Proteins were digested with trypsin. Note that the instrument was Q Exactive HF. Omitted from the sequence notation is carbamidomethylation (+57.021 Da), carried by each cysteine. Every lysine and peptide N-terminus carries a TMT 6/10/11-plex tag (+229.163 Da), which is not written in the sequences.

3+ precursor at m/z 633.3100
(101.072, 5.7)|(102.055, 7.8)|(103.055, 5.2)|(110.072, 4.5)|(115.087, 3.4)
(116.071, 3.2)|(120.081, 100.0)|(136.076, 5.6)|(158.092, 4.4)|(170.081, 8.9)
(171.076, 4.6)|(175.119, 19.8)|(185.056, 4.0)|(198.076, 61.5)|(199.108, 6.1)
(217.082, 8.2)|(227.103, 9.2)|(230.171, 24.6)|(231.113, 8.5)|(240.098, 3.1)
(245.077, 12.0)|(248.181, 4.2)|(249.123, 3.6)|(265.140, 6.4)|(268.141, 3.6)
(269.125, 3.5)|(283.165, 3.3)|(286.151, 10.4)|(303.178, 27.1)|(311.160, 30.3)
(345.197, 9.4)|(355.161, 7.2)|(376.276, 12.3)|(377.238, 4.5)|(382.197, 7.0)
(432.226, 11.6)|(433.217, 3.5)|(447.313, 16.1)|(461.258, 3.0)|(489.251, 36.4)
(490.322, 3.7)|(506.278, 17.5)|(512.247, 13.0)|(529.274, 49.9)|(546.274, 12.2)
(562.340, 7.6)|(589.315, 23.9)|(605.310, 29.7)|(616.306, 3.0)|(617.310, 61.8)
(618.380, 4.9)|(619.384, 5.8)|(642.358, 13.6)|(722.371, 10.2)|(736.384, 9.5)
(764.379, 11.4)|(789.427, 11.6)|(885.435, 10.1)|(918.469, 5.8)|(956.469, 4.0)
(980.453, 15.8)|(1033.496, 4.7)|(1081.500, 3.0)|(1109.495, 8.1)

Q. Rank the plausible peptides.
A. DSGQFTDEFLPEQR
Assignment confidence: very high
Other contenders: -

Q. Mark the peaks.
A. {"101.072": "imm. Q", "102.055": "imm. E", "120.081": "imm. F", "158.092": "y_1-NH3", "175.119": "y_1", "199.108": "int(PE-CO)", "217.082": "int(TD)", "227.103": "int(PE)", "230.171": "whole tag", "231.113": "int(FT-H2O)", "245.077": "int(DE)", "249.123": "int(FT)", "265.140": "y_4²⁺", "286.151": "y_2-NH3", "303.178": "y_2", "345.197": "b_1", "355.161": "int(PEQ)", "432.226": "b_2", "461.258": "a_3", "489.251": "b_3", "512.247": "y_4-NH3", "529.274": "y_4", "589.315": "a_4", "617.310": "b_4", "642.358": "y_5", "736.384": "a_5", "764.379": "b_5", "789.427": "y_6", "918.469": "y_7", "980.453": "b_7", "1033.496": "y_8", "1081.500": "a_8", "1109.495": "b_8"}

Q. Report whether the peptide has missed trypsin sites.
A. None.

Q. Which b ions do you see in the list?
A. b1, b2, b3, b4, b5, b7 and b8.

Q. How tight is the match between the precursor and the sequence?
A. theoretical_mz=633.3092; error=+1.3 ppm.